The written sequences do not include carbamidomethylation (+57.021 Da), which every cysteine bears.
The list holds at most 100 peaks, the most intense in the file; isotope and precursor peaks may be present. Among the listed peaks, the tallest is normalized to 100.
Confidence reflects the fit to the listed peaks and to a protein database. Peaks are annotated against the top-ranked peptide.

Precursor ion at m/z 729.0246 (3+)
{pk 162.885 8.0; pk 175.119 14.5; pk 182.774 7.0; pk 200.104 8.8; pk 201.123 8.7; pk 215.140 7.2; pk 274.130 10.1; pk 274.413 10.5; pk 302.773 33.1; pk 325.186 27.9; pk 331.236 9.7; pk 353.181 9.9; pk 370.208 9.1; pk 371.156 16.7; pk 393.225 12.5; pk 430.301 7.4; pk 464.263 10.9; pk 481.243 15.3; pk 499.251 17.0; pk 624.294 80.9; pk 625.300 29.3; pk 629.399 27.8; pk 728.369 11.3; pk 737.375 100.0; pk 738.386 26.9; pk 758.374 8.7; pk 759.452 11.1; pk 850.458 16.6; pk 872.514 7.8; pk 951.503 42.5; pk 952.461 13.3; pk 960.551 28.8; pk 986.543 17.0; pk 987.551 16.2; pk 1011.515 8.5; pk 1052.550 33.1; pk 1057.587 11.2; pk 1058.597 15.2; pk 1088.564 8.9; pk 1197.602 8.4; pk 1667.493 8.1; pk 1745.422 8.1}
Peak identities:
| m/z | ion |
|---|---|
| 175.119 | y1 |
| 393.225 | y3 |
| 464.263 | y4 |
| 624.294 | y5 |
| 737.375 | y6 |
| 850.458 | y7 |
| 951.503 | y8 |
| 1052.550 | y9 |
| 200.104 | b2 |
| 370.208 | b4 |
| 499.251 | b5 |
| 1197.602 | y10-H2O |
| 353.181 | b4-NH3 |
| 481.243 | b5-H2O |
| 215.140 | internal TL |
| 371.156 | internal PSAD |
| 625.300 | y5 13C |
| 738.386 | y6 13C |
Candidates, best first:
* QAGLEPSADTYTTLLCAFAR, 0.99
Monoisotopic mass: 2184.0521 Da | Share of listed intensity explained: 59% | Taxon: Drosophila melanogaster | Order not fixed by the main ion series: Q1-A2, G3-L4, P6-Y11, F18-A19
Further peaks fit a co-eluting peptide: AAGGQIAGISGQLADLEAQVALK (3+, m/z 727.73): y3 331.236, y4 430.301, y6 629.399, b12 1011.515, y10 1057.587

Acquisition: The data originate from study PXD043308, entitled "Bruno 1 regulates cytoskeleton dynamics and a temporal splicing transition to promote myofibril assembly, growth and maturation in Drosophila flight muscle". Sample from Drosophila melanogaster. Dissected flight muscle (30 flies per sample) processed with iST kit (trypsin); peptides separated on 25 cm C18 nanoLC column, 100 min gradient; Q Exactive HF, data-dependent top-10 acquisition, label-free. The sample: material: flight muscle. Proteins were proteolysed with trypsin. Precursors were fragmented using HCD; instrument: Q Exactive HF.